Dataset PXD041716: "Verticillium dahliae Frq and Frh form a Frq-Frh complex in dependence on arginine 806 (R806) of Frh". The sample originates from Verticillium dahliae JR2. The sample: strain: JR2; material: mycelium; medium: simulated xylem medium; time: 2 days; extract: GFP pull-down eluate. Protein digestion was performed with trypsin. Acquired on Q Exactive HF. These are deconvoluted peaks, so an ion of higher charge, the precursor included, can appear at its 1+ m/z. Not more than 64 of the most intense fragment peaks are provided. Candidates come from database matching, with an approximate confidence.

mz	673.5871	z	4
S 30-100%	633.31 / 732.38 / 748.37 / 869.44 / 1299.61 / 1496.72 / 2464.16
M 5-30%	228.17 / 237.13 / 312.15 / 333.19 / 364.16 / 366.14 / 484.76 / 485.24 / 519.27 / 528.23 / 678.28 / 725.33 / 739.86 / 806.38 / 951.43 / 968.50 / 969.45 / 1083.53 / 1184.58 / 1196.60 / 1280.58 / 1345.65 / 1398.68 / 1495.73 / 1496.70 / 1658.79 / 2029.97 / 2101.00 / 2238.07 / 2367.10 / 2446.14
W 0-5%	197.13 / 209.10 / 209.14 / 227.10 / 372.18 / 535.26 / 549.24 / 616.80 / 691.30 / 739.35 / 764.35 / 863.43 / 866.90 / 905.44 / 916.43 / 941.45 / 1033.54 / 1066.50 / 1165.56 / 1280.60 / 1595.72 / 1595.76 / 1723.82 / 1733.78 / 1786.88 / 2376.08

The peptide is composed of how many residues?
It has 23 residues.

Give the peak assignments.
y3 +TGR at 333.19 | y4 +W at 519.27 | y5 +N at 633.31 | y6 +V at 732.38 | y7 +H at 869.44 | y8 +V at 968.50 | y8++ at 484.76 | y9 +D at 1083.53 | y10 +T at 1184.58 | y11 +D at 1299.61 | y12 +V at 1398.68 | y13 +P at 1495.73 | y13++ at 748.37 | y14 +Y at 1658.79 | y15 +K at 1786.88 | y17 +NE at 2029.97 | y18 +A at 2101.00 | y19 +H at 2238.07 | y20 +E at 2367.10 | y21 +P at 2464.16 | y21++++ at 616.80 | b2 +VK at 228.17 | b8 at 905.44 | b9 +K at 1033.54 | b10 +Y at 1196.60 | b15 at 1723.82 | y9-NH3 at 1066.50 | y13-H2O++ at 739.35 | y13-NH3++ at 739.86 | y21-H2O at 2446.14 | int. PV at 197.13 | int. HA at 209.10 | int. VH-CO at 209.14 | int. PE at 227.10 | int. VH at 237.13 | int. PVD at 312.15 | int. PEH at 364.16 | int. PVDTD at 528.23 | int. PEHAN at 549.24 | int. PEHANE at 678.28 | y13 isotope at 1496.72

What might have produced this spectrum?
* VKPEHANEKYPVDTDVHVNWTGR: 99%